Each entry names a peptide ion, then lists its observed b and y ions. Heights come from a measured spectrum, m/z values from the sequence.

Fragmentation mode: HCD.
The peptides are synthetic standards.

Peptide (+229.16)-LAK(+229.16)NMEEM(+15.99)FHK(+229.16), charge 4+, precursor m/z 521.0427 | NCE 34
637.86 (999) (b7 2+);
376.28 (919) (y1);
257.17 (819) (y2 2+);
513.33 (749) (y2);
573.34 (699) (b6 2+);
508.82 (410) (b5 2+);
443.30 (300) (b4 2+);
711.38 (290) (b8 2+);
330.71 (210) (y3 2+);
660.40 (160) (y3);
404.22 (110) (y4 2+);
784.91 (90) (b9 2+);
569.30 (60) (b10 3+);
343.25 (50) (b1);
386.28 (50) (b3 2+);
468.74 (50) (y5 2+);
580.31 (30) (y10 3+);
853.44 (20) (b10 2+);
414.29 (10) (b2)

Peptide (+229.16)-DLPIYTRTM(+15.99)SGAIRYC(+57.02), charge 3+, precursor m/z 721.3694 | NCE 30
345.20 (999) (b1);
179.05 (666) (y1);
458.28 (666) (b2);
668.42 (500) (b4);
342.11 (333) (y2);
544.82 (333) (b7 2+);
909.46 (333) (y15 2+);
739.36 (166) (y6);
776.41 (166) (b12 2+);
826.39 (166) (y7);
831.48 (166) (b5);
852.91 (166) (y14 2+)

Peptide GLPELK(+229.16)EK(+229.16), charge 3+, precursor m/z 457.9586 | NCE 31
601.38 (999) (y6 2+);
488.33 (976) (y4 2+);
552.86 (735) (y5 2+);
431.79 (436) (y3 2+);
505.32 (253) (y2);
376.28 (230) (y1);
171.11 (69) (b2);
657.92 (23) (y7 2+)

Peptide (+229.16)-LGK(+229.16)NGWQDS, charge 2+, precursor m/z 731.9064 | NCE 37
679.39 (999) (b8 2+);
621.87 (350) (b7 2+);
557.84 (260) (b6 2+);
343.25 (160) (b1);
464.80 (160) (b5 2+);
436.29 (140) (b4 2+);
1120.56 (100) (y8);
400.28 (40) (b2);
928.60 (30) (b5);
349.14 (20) (y3);
757.53 (20) (b3);
871.58 (20) (b4);
1114.68 (20) (b6);
106.05 (10) (y1);
1063.54 (10) (y7)

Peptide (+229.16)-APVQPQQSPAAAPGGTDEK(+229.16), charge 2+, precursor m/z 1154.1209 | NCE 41
932.49 (999) (y7);
301.21 (969) (b1);
505.32 (679) (y2);
625.39 (639) (b4);
497.33 (450) (b3);
376.28 (390) (y1);
398.26 (240) (b2);
1003.53 (190) (y8);
1242.65 (150) (y11);
835.44 (130) (y6);
778.41 (110) (y5);
620.35 (100) (y3);
978.56 (80) (b7);
1074.56 (80) (y9);
850.50 (70) (b6);
721.39 (50) (y4);
1065.59 (50) (b8);
1329.68 (40) (y12);
1304.72 (20) (b11)

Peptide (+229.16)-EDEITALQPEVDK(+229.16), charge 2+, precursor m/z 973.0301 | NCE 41
376.28 (999) (y1);
474.24 (769) (b2);
603.28 (709) (b3);
816.47 (390) (y5);
817.41 (290) (b5);
888.45 (290) (b6);
716.37 (260) (b4);
359.21 (250) (b1);
491.30 (210) (y2);
590.37 (150) (y3);
1001.54 (130) (b7);
1129.59 (60) (b8);
719.41 (40) (y4);
944.53 (20) (y6);
1057.61 (20) (y7);
1128.65 (20) (y8);
1229.69 (10) (y9)

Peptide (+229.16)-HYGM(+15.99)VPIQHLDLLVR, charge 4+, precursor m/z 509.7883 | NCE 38
294.16 (999) (b3 2+);
367.68 (869) (b4 2+);
367.23 (699) (b1);
615.38 (500) (y5);
587.31 (400) (b3);
500.36 (380) (y4);
728.47 (370) (y6);
602.36 (330) (y10 2+);
865.53 (320) (y7);
417.21 (270) (b5 2+);
175.12 (230) (y1);
734.35 (190) (b4);
433.27 (180) (y7 2+);
265.65 (140) (b2 2+);
833.42 (120) (b5);
993.58 (120) (y8);
588.32 (110) (b13 3+);
387.27 (100) (y3);
530.29 (80) (b2);
274.19 (70) (y2);
184.12 (60) (b1 2+);
497.30 (60) (y8 2+);
553.84 (60) (y9 2+);
401.91 (50) (y10 3+);
465.74 (40) (b6 2+);
586.31 (40) (b8 2+);
1203.72 (40) (y10);
522.28 (30) (b7 2+);
651.90 (30) (y11 2+);
1106.67 (30) (y9);
768.90 (20) (b11 2+);
1043.55 (10) (b7)

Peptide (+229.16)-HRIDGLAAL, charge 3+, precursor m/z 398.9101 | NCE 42
376.22 (999) (b4 2+);
404.73 (689) (b5 2+);
132.10 (509) (y1);
461.28 (250) (b6 2+);
262.17 (120) (b2 2+);
808.46 (120) (b5);
367.23 (110) (b1);
203.14 (80) (y2);
496.80 (70) (b7 2+);
751.44 (70) (b4);
921.55 (50) (b6);
523.33 (30) (b2);
318.71 (20) (b3 2+);
636.41 (20) (b3)

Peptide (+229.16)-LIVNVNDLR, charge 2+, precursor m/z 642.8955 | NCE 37
288.20 (999) (y2);
997.59 (380) (b7);
343.25 (270) (b1);
456.34 (250) (b2);
669.45 (210) (b4);
175.12 (200) (y1);
555.41 (160) (b3);
942.54 (150) (y8);
829.45 (100) (y7);
768.52 (80) (b5);
730.38 (50) (y6);
882.56 (40) (b6);
403.23 (10) (y3);
517.27 (10) (y4);
616.34 (10) (y5)

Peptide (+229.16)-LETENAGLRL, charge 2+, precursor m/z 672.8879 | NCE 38
944.49 (999) (b7);
343.25 (929) (b1);
472.30 (899) (b2);
607.34 (849) (b9 2+);
702.39 (799) (b4);
1002.52 (749) (y9);
816.43 (739) (b5);
643.39 (719) (y6);
873.48 (659) (y8);
573.34 (400) (b3);
887.47 (390) (b6);
529.35 (330) (y5);
1057.57 (300) (b8);
288.20 (180) (y2);
772.43 (170) (y7);
458.31 (130) (y4);
401.29 (50) (y3)

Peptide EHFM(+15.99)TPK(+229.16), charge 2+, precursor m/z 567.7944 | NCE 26
473.33 (999) (y2);
267.11 (719) (b2);
868.48 (480) (y5);
574.38 (410) (y3);
414.18 (310) (b3);
721.41 (310) (y4);
503.27 (220) (y6 2+);
662.26 (140) (b5);
434.74 (120) (y5 2+);
376.28 (110) (y1);
561.21 (110) (b4)

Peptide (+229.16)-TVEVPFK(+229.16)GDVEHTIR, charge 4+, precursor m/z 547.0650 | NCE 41
559.33 (999) (b3);
430.29 (340) (b2);
716.42 (220) (b9 2+);
764.43 (220) (y11 2+);
175.12 (200) (y1);
658.40 (200) (b4);
526.31 (180) (y4);
331.22 (160) (b1);
642.37 (130) (y9 2+);
389.25 (110) (y3);
715.90 (110) (y10 2+);
754.42 (110) (y6);
655.35 (90) (y5);
630.39 (80) (b7 2+);
263.66 (60) (y4 2+);
926.47 (60) (y8);
288.20 (40) (y2);
633.35 (40) (b13 3+);
765.95 (30) (b10 2+);
830.47 (30) (b11 2+);
509.95 (20) (y11 3+);
869.45 (20) (y7);
377.71 (10) (y6 2+)

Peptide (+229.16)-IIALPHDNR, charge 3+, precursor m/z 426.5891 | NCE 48
343.25 (999) (b1);
289.16 (789) (y2);
456.34 (649) (b2);
527.38 (310) (b3);
175.12 (210) (y1);
404.19 (180) (y3);
271.13 (80) (y4 2+);
541.25 (50) (y4);
640.46 (20) (b4)